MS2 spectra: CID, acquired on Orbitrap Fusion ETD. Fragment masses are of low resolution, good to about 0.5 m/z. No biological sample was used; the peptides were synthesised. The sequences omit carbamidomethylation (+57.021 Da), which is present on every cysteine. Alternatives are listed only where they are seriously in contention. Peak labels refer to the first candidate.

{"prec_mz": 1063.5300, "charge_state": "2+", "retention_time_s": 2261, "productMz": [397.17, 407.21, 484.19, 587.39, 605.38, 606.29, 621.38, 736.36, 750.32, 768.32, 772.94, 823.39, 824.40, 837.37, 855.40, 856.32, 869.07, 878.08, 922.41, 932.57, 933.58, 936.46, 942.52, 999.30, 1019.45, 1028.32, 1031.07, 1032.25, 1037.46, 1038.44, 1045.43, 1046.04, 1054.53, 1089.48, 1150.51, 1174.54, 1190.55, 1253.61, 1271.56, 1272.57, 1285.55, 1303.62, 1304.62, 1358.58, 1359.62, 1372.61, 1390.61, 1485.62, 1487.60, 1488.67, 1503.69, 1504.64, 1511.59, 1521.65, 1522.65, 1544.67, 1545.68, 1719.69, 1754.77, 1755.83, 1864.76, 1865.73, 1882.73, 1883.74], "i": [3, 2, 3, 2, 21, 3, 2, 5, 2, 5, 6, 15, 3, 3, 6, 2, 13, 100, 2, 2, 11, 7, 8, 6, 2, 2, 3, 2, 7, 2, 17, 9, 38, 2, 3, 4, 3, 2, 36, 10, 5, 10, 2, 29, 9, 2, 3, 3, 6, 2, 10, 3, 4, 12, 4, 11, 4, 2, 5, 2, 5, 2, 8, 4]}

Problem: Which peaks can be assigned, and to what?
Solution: y_3 407.21; y_5 605.38; y_6 736.36; y_7 823.39; y_8 936.46; y_9 1037.46; y_10 1174.54; y_11 1271.56; y_12 1358.58; y_13 1487.60; y_14 1544.67; y_14²⁺ 772.94; y_16 1754.77; y_16²⁺ 878.08; y_17²⁺ 942.52; b_7 768.32; b_8 855.40; b_10 1089.48; b_11 1190.55; b_12 1303.62; b_13 1390.61; b_14 1521.65; b_16 1719.69; b_17 1882.73; y_9-H2O 1019.45; y_11-H2O 1253.61; y_16-H2O²⁺ 869.07; y_17-H2O²⁺ 933.58; b_6-H2O 621.38; b_7-H2O 750.32; b_8-H2O 837.37; b_12-H2O 1285.55; b_13-H2O 1372.61; b_14-H2O 1503.69; b_17-H2O 1864.76; precursor-H2O²⁺ 1054.53; y_5 13C 606.29; y_7 13C 824.40; b_8 13C 856.32; y_9 13C 1038.44; y_11 13C 1272.57; b_12 13C 1304.62; y_12 13C 1359.62; y_13 13C 1488.67; b_14 13C 1522.65; y_14 13C 1545.68; y_16 13C 1755.83; b_17-H2O 13C 1865.73; b_17 13C 1883.74

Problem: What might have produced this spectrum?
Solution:
#1 ELEPLGESPHTLSMPTYPK (confidence 99%)

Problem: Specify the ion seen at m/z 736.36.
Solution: The signal at m/z 736.36 corresponds to y_6, namely the last 6 residues (MPTYPK), charge 1+.